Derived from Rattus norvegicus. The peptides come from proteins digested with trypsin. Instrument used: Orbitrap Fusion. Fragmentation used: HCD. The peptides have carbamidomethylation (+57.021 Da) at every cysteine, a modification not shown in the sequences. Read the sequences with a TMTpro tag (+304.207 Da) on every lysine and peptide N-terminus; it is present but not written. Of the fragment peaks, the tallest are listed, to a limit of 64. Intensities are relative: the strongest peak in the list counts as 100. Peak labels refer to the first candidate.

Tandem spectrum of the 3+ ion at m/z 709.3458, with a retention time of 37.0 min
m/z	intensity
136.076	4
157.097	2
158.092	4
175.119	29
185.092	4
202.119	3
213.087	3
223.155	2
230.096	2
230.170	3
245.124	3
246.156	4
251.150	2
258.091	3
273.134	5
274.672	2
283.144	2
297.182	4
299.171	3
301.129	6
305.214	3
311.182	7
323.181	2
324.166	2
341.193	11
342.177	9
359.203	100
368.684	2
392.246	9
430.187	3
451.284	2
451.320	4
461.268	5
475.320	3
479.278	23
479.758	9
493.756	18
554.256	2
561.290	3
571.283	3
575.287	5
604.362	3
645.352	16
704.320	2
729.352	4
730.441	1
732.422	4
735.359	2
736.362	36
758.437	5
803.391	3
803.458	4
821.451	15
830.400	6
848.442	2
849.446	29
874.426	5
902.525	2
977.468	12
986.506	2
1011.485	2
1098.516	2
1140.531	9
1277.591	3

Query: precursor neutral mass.
(m/z − 1.00728) × 3 = 2125.016 Da.

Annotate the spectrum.
175.119: y1 +R
359.203: y3 +PS
571.283: y5 +PD
729.352: y7 +GT
830.400: y8 +T
977.468: y9 +F
1140.531: y10 +Y
1277.591: y11 +H
392.246: b1 +S
479.278: b2 +S
736.362: b4 +PC
849.446: b5 +I
986.506: b6 +H
493.756: b6²⁺
575.287: b7²⁺ +Y
158.092: y1-NH3
245.124: y2-NH3
341.193: y3-H2O
342.177: y3-NH3
554.256: y5-NH3
461.268: b2-H2O
451.284: a2
821.451: a5
157.097: int. SP-CO
185.092: int. SP
213.087: int. PD
223.155: int. IH-CO
230.096: int. PC-CO
251.150: int. IH
258.091: int. PC
273.134: int. HY-CO
301.129: int. HY
136.076: immonium Y
305.214: intact tag

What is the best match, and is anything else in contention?
SSPCIHYFTGTPDPSR (confidence 0.99)
Likely also present: GIEQAVQSHAVAEEEAR (3+), giving y2 246.156, b2 475.320, b3 604.362, y6 704.320, b4 732.422, y7 803.391, b5 803.458, y8 874.426, b6 902.525, y9 1011.485, y10 1098.516